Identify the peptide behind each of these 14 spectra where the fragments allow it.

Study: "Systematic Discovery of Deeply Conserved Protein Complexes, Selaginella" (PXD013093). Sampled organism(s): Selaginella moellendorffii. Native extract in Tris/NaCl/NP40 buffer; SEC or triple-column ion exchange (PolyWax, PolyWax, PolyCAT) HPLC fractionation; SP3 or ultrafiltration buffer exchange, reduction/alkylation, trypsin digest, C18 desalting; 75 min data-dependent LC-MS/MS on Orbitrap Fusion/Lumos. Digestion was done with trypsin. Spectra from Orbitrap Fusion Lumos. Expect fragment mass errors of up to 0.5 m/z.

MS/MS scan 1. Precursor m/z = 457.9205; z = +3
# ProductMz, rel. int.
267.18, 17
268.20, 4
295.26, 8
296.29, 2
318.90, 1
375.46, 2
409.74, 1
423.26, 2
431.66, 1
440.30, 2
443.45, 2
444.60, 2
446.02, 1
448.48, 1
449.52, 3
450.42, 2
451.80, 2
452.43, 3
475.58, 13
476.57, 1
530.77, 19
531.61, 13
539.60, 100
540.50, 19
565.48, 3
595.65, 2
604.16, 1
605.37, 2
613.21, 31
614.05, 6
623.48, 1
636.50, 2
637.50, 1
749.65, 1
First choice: FFQSILADFRK (99%)
Formula: C66H98N16O16
Bonds covered: 6 of 10
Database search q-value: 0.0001
Matched peaks:
565.48,y4
636.50,y5
475.58,y8²⁺
539.60,y9²⁺
613.21,y10²⁺
295.26,b2
623.48,b5
267.18,a2
530.77,y9-H2O²⁺ or y9-NH3²⁺
637.50,y5 M+1

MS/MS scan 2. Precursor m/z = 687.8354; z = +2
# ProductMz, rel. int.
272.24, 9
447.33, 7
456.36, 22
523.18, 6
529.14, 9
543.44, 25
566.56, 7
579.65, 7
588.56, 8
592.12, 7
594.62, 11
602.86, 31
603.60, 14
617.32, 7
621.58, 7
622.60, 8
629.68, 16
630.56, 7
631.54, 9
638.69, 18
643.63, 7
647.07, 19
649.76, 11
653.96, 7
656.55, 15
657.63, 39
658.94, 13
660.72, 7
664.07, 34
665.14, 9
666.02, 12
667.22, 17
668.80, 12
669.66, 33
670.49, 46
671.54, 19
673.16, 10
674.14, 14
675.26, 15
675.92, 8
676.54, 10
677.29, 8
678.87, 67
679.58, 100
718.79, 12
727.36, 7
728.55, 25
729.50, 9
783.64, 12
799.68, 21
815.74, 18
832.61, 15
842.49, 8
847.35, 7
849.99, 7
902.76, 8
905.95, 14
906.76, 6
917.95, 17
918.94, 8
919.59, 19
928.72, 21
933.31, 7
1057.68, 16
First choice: VAFEEAANSPSPR (99%)
Formula: C59H91N17O21
Bonds covered: 10 of 12
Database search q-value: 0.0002
Matched peaks:
272.24,y2
456.36,y4
543.44,y5
657.63,y6
728.55,y7
799.68,y8
928.72,y9
1057.68,y10
602.86,y11²⁺
638.69,y12²⁺
447.33,b4
832.61,b8
919.59,b9
902.76,b9-NH3
678.87,prec-H2O²⁺
729.50,y7 M+1

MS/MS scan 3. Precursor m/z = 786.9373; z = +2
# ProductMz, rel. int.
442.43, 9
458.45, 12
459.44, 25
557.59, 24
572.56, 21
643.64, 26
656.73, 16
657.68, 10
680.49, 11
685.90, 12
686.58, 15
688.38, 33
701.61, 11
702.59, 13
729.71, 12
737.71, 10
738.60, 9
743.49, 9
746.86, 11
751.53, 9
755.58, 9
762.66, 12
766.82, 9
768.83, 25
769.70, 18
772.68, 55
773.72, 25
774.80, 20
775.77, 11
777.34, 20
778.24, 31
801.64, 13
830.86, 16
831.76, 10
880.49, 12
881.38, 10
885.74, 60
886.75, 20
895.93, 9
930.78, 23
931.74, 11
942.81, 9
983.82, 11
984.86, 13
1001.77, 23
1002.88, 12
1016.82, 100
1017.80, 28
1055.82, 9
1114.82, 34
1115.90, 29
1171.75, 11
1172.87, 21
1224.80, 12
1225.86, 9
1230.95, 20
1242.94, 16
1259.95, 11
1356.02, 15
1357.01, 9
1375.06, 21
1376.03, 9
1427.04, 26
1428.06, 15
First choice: VVDSGVMLEAIQLAK (99%)
Formula: C69H121N17O22S
Bonds covered: 13 of 14
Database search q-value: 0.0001
Matched peaks:
459.44,y4
572.56,y5
643.64,y6
772.68,y7
885.74,y8
1016.82,y9
1115.90,y10
1172.87,y11
1259.95,y12
1375.06,y13
737.71,y14²⁺
458.45,b5
557.59,b6
801.64,b8
930.78,b9
1001.77,b10
1114.82,b11
1356.02,b13
1427.04,b14
1224.80,b12-H2O
1242.94,b12 or y12-NH3
778.24,prec-H2O²⁺
773.72,y7 M+1
886.75,y8 M+1
931.74,b9 M+1
1002.88,b10 M+1
1017.80,y9 M+1
1357.01,b13 M+1
1376.03,y13 M+1
1428.06,b14 M+1

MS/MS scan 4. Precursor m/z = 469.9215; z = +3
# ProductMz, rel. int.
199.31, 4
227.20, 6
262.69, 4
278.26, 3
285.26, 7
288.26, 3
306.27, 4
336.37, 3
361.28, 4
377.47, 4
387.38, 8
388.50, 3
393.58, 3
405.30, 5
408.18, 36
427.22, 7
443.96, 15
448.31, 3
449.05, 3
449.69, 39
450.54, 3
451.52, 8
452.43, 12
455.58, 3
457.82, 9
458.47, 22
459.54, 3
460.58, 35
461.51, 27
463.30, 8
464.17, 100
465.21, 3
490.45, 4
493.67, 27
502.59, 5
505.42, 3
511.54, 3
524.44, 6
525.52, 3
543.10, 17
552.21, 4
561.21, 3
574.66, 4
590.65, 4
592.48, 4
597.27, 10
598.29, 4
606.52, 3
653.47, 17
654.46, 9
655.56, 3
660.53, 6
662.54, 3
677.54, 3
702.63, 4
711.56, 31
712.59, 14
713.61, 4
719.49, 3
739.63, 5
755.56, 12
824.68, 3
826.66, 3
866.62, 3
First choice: EGHVVTNFHVIR (99%)
Formula: C63H98N20O17
Bonds covered: 7 of 11
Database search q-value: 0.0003
Matched peaks:
288.26,y2
387.38,y3
524.44,y4
443.96,y7²⁺
493.67,y8²⁺
543.10,y9²⁺
408.18,y10³⁺
653.47,y5-H2O
464.17,prec-H2O³⁺
654.46,y5-H2O M+1

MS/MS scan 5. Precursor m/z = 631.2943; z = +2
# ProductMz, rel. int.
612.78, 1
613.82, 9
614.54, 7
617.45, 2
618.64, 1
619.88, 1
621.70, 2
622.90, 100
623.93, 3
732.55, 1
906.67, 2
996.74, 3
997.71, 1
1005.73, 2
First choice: QHTYDDVVER (90%)
Formula: C53H80N16O20
Bonds covered: 1 of 9
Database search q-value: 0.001
Matched peaks:
996.74,y8
997.71,y8 M+1

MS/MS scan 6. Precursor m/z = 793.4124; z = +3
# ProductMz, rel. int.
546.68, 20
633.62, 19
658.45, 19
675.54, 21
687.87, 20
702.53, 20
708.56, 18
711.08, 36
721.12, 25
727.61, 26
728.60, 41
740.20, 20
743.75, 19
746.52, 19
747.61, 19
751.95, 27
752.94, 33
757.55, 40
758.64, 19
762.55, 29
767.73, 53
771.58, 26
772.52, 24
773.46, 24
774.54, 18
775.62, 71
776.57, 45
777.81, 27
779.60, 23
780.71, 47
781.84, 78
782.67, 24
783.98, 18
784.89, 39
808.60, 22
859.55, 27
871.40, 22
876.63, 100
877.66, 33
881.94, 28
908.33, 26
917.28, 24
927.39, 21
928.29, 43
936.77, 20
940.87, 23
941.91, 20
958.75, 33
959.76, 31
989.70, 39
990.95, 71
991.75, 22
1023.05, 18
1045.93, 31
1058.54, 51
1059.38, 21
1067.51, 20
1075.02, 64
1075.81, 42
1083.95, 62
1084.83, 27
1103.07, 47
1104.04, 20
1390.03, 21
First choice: IVSVFAEVLSSGAELSNEQTAAR (90%)
Formula: C102H168N28O37
Bonds covered: 10 of 22
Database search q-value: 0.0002
Matched peaks:
675.54,y6
876.63,y8
989.70,y9
711.08,y14²⁺
767.73,y15²⁺
990.95,y19²⁺
1083.95,y21²⁺
746.52,b7
958.75,b9
1045.93,b10
1390.03,b14
751.95,b15²⁺
1067.51,b21²⁺
771.58,y7-H2O
859.55,y8-NH3
728.60,b7-H2O
546.68,b5 or y5
658.45,y6-NH3 or y13-H2O²⁺
908.33,b18-H2O²⁺ or y18-H2O²⁺
917.28,y18²⁺ or b18²⁺
877.66,y8 M+1

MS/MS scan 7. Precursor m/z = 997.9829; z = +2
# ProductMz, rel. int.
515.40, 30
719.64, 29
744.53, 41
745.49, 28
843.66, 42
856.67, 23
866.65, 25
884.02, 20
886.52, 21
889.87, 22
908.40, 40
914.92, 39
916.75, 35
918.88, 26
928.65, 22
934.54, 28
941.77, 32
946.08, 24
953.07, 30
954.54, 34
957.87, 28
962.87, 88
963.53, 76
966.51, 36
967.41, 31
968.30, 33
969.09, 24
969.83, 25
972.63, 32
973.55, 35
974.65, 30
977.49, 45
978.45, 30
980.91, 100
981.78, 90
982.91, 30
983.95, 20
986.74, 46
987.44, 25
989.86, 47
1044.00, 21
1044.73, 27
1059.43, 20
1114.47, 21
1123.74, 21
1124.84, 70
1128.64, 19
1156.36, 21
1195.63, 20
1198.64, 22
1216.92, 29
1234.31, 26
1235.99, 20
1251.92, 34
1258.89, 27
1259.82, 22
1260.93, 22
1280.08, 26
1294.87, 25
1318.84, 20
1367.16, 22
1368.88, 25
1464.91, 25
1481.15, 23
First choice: AFYNIQSQSLVDNPDQR (90%)
Formula: C86H131N25O30
Bonds covered: 5 of 16
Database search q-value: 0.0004
Matched peaks:
515.40,y4
744.53,y6
843.66,y7
1258.89,y11
962.87,y16²⁺
1251.92,b11
1368.88,y12-H2O
719.64,b6-H2O
934.54,b8-H2O
1259.82,y11 M+1

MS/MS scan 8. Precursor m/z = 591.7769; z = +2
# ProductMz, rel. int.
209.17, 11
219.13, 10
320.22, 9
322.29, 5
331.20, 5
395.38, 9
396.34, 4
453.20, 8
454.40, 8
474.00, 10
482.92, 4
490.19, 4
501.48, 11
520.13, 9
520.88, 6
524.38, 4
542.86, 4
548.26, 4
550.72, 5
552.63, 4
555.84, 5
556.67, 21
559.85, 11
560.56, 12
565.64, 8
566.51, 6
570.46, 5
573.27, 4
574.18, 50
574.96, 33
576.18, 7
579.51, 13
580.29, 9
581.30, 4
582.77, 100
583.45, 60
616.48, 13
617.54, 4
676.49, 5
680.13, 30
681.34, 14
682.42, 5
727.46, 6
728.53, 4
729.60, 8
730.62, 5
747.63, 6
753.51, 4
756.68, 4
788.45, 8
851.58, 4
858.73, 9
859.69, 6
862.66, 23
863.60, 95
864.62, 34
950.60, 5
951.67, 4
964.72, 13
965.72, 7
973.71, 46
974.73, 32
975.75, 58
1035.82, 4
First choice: M(ox)ATPELEYGR (95%)
Formula: C50H79N13O18S
Bonds covered: 4 of 9
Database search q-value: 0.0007
Matched peaks:
395.38,y3
524.38,y4
863.60,y7
964.72,y8
482.92,y8²⁺
219.13,b2
320.22,b3
788.45,b7
474.00,y8-H2O²⁺
582.77,prec-H2O²⁺
864.62,y7 M+1
965.72,y8 M+1

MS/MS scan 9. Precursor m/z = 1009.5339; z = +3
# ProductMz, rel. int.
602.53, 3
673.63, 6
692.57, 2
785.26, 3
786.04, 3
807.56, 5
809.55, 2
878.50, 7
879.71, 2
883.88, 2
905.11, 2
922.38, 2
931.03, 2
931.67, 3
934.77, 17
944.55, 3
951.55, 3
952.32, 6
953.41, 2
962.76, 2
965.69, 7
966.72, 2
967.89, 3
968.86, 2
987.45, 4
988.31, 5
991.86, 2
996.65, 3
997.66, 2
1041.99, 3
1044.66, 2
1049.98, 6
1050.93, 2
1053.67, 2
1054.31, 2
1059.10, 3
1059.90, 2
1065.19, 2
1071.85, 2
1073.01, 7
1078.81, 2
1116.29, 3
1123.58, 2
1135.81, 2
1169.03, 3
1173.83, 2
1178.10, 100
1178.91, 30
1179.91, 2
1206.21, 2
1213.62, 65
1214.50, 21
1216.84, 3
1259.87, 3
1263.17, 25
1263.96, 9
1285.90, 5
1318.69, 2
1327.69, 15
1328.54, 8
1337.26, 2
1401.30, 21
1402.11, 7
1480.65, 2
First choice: LLFEVAPLGLLIENAGGFSSDGHQSVLDK (60%)
Matched peaks:
987.45,y19²⁺
1178.10,y23²⁺
1213.62,y24²⁺
602.53,b5

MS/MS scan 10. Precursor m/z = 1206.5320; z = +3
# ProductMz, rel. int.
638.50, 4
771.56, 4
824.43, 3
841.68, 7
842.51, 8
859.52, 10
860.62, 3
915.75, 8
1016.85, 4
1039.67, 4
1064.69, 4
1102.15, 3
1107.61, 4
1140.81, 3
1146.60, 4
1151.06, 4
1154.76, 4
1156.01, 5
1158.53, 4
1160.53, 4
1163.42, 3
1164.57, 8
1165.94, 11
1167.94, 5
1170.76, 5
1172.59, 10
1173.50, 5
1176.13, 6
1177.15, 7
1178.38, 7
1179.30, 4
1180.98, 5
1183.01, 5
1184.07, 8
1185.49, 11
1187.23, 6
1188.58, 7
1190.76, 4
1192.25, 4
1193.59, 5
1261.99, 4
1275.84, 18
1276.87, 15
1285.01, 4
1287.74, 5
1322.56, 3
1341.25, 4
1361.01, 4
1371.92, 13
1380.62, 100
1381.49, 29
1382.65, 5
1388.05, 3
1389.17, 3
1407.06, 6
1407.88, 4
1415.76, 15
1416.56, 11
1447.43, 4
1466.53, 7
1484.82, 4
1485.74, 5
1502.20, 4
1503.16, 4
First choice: GDEEANATAPAQEEQQGTAEDSLPNDQELEQFR (90%)
Formula: C147H225N43O64
Bonds covered: 5 of 32
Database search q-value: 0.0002
Matched peaks:
1064.69,y8
1275.84,y10
1380.62,y24²⁺
1415.76,y25²⁺
1466.53,y26²⁺
859.52,b9
1276.87,y10 M+1

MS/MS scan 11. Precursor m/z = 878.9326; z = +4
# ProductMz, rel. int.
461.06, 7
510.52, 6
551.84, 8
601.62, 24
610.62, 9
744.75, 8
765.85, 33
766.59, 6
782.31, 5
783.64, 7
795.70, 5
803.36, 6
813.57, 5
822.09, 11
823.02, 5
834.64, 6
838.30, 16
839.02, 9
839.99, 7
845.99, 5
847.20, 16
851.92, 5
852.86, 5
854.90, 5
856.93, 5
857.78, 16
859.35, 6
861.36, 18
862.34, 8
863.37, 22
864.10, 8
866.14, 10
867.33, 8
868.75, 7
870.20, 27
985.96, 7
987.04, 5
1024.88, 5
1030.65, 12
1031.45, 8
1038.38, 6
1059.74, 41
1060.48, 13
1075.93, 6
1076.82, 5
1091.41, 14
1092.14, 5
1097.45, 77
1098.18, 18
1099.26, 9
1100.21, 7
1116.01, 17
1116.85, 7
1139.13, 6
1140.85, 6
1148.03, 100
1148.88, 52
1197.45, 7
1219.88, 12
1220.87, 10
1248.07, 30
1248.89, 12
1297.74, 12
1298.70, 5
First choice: SHLSPNFHVTVPPEFVAM(ox)HGSFFEISNGVQGK (90%)
Formula: C160H234N42O46S
Bonds covered: 4 of 31
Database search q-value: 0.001
Matched peaks:
863.37,y16²⁺
985.96,y18²⁺
1148.03,y21²⁺
765.85,y21³⁺
1248.07,y23²⁺
610.62,b11²⁺
1060.48,y10-H2O

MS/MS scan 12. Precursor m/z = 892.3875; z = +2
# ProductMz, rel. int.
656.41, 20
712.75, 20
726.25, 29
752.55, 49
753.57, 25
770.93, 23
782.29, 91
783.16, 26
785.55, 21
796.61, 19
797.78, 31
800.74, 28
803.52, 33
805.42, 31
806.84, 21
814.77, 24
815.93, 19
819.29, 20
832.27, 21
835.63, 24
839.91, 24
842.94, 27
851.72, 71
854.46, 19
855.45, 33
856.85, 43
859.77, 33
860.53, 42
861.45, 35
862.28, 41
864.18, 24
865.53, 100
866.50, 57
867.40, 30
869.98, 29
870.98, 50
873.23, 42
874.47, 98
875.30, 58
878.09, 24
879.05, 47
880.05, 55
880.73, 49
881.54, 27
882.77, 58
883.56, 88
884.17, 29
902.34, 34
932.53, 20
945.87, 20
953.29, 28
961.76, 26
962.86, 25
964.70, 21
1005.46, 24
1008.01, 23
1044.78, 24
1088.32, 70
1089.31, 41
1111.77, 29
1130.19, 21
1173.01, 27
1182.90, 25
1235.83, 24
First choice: QGGDDEAM(ox)VLDEDFVK (90%)
Formula: C74H114N18O31S
Bonds covered: 2 of 15
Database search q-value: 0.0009
Matched peaks:
752.55,y6
865.53,y7
656.41,y11²⁺ or b7-NH3
883.56,prec-H2O²⁺
753.57,y6 M+1
866.50,y7 M+1

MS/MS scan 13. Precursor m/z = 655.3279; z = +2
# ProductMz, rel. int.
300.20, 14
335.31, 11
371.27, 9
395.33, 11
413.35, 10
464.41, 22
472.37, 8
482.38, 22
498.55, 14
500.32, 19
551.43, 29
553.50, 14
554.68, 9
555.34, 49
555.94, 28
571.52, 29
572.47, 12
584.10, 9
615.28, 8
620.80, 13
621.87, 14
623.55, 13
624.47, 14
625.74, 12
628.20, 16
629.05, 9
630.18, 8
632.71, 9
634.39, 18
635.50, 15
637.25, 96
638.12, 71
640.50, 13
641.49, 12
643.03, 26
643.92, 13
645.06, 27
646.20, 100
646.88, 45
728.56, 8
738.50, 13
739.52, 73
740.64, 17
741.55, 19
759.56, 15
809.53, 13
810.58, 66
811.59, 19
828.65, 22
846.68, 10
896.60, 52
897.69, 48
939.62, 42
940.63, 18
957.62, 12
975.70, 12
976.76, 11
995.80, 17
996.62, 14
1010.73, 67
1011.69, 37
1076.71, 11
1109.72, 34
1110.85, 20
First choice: SLVAEASTSETSK (99%)
Formula: C53H92N14O24
Bonds covered: 9 of 12
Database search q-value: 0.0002
Matched peaks:
335.31,y3
464.41,y4
551.43,y5
739.52,y7
810.58,y8
939.62,y9
1010.73,y10
1109.72,y11
555.34,y11²⁺
371.27,b4
500.32,b5
571.52,b6
759.56,b8
846.68,b9
975.70,b10
1076.71,b11
482.38,b5-H2O
553.50,b6-H2O
640.50,b7-H2O
741.55,b8-H2O
828.65,b9-H2O
957.62,b10-H2O
472.37,a5
646.20,prec-H2O²⁺
572.47,b6 M+1
740.64,y7 M+1
811.59,y8 M+1
940.63,y9 M+1
1011.69,y10 M+1
1110.85,y11 M+1

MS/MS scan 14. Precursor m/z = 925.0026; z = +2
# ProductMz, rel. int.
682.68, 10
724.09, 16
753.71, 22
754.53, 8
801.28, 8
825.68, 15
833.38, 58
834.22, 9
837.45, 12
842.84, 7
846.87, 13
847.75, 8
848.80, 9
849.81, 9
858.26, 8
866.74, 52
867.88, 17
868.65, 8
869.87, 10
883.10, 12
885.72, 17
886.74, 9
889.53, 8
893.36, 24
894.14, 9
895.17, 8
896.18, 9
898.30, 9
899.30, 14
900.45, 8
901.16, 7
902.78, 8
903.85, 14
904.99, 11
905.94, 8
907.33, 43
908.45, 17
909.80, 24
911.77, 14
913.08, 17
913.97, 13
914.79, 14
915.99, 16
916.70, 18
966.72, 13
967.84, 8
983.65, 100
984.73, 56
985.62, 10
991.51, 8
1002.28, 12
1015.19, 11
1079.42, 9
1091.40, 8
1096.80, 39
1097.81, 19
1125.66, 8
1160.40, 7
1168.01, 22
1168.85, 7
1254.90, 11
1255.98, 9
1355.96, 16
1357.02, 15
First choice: LAPLVTSALPFM(ox)LNAM(ox)K (99%)
Formula: C84H141N19O23S2
Bonds covered: 6 of 16
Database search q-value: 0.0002
Matched peaks:
983.65,y8
1096.80,y9
1254.90,y11
1355.96,y12
833.38,y15²⁺
682.68,b7
753.71,b8
866.74,b9
848.80,b9-H2O
754.53,b8 M+1
867.88,b9 M+1
984.73,y8 M+1
1097.81,y9 M+1
1255.98,y11 M+1
1357.02,y12 M+1